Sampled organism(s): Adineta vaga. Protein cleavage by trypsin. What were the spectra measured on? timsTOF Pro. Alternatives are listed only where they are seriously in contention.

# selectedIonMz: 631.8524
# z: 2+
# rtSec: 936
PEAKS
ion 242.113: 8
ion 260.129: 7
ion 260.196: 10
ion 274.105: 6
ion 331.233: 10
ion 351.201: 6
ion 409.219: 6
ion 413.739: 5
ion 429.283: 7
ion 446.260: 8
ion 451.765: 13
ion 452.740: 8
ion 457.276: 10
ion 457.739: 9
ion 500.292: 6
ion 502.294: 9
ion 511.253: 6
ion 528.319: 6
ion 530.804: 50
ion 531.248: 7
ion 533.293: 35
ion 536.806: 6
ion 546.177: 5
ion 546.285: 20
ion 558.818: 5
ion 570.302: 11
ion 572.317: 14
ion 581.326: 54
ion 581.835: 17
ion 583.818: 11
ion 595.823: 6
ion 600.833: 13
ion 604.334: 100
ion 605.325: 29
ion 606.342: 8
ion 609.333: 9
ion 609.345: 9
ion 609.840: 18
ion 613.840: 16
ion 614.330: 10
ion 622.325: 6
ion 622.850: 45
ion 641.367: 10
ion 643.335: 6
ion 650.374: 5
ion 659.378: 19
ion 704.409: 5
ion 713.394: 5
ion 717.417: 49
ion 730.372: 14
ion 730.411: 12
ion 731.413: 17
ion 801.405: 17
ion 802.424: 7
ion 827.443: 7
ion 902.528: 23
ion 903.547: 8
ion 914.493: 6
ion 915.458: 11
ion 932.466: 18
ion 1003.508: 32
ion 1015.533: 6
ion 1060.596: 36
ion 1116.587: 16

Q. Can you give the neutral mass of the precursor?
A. First m/z − 1.00728, then × 2: 1261.690 Da.

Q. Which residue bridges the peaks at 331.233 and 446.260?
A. The gap amounts to 115.027; the matching residue is aspartate (D) at residue mass 115.027.

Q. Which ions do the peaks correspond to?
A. y2 +LK 260.196, y3 +A 331.233, y4 +D 446.260, y5 +S 533.293, y6 +A 604.334, y7 +I 717.417, y8 +K[Carbamidomethyl] 902.528, y8^2 451.765, y9^2 +T 502.294, y10 +G 1060.596, y10^2 530.804, y11^2 +T 581.326, b3 +TTG 260.129, b5 +TK[Carbamidomethyl] 546.285, b6 +I 659.378, b7 +A 730.411, b8^2 +S 409.219, b9 +D 932.466, b10 +A 1003.508, b11 +L 1116.587, y11-18^2 572.317, b3-18 242.113, b6-18 641.367, b7-17 713.394, b9-17 915.458, b9-18^2 457.739, prec-18^2 622.850, internal ASD 274.105, internal GTK[Carbamidomethyl]I 457.276

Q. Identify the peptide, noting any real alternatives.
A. TTGTK[Carbamidomethyl]IASDALK, probability 90%

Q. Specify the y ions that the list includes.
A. y2, y3, y4, y5, y6, y7, y8, y9, y10 and y11.

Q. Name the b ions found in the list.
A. b3, b5, b6, b7, b8, b9, b10 and b11.

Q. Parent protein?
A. Small ribosomal subunit protein eS1 (EDS130_LOCUS25628, A0A814WRY6, Adineta ricciae), residues 52 to 63 (shared; other genes: 6).